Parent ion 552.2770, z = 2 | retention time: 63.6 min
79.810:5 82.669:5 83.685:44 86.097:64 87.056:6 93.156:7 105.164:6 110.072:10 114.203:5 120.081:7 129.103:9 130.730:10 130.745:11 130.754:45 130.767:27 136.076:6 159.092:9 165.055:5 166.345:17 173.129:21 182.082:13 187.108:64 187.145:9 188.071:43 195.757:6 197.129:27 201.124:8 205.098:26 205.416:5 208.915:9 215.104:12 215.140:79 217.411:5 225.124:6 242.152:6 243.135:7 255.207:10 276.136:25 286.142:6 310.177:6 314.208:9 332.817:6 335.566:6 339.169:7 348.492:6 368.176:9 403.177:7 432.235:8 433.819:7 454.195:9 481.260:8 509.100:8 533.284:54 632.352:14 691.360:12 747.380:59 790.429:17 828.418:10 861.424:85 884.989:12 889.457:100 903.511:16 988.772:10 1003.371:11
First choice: EINDVTRAW
Assignment confidence: near certain, 99%
Mods: none
Calculated mass: 1102.5407 Da
Backbone bonds with an ion: 7 of 8
From protein: Stomatin-like protein 1 (STOML1, Q9UBI4)
Taxon: Homo sapiens
Order not shown by the fragments: E1-I2
Fragment assignments:
imm L/I 86.097
imm N 87.056
imm W 159.092
y1 205.098
a2 215.140
b2-H2O 225.124
b2 243.135
y2 276.136
b3-H2O 339.169
y3 432.235
b4-H2O 454.195
y4 533.284
y5 632.352
y6 747.380
b7 828.418
y7 861.424

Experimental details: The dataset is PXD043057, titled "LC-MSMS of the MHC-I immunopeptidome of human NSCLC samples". Taxon: Homo sapiens. Conditions of this sample: material: lung tumor tissue; clinical group: non-small cell lung carcinoma; extract: MHC class I immunoprecipitation (W6/32), eluted peptides. The peptides went into the measurement without being digested by a protease. Source instrument: orbitrap.